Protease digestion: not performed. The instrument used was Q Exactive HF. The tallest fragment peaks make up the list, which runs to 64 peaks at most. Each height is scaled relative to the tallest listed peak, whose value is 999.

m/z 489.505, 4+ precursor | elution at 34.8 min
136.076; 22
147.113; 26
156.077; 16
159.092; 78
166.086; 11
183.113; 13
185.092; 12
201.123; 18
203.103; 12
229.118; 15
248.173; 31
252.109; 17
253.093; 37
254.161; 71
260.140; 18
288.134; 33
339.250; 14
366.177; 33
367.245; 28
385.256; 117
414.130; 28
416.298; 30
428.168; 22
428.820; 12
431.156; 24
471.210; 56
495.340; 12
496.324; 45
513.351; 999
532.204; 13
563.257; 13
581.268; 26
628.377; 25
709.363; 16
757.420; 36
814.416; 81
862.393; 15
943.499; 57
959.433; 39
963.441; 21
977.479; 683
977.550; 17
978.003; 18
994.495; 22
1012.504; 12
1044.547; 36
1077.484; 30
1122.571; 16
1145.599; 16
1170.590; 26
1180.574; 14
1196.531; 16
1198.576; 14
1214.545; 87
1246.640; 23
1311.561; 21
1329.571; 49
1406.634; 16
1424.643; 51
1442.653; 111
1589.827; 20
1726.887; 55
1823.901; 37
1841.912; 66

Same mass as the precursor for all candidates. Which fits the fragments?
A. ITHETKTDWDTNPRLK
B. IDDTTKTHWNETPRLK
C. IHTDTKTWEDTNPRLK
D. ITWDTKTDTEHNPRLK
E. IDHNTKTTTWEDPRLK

E, sequence IDHNTKTTTWEDPRLK. The b and y ion matches total 5 for A, 7 for B, 5 for C, 5 for D and 19 for E.

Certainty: 99%
Ions assigned: 147.113 y1, 416.298 y3, 513.351 y4, 628.377 y5, 757.420 y6, 943.499 y7, 1044.547 y8, 1145.599 y9, 1246.640 y10, 1589.827 y13, 1726.887 y14, 1841.912 y15, 229.118 b2, 366.177 b3, 581.268 b5, 709.363 b6, 1012.504 b9, 1198.576 b10, 1442.653 b12, 495.340 y4-H2O, 496.324 y4-NH3, 1823.901 y15-H2O, 563.257 b5-H2O, 994.495 b9-H2O, 1180.574 b10-H2O, 1424.643 b12-H2O, 201.123 a2, 1170.590 a10, 978.003 precursor^2, 185.092 int TT-H2O, 203.103 int TT, 252.109 int HN, 253.093 int DH, 254.161 int PR, 260.140 int TW-CO, 288.134 int TW, 367.245 int PRL, 431.156 int WED, 532.204 int TWED, 159.092 imm. W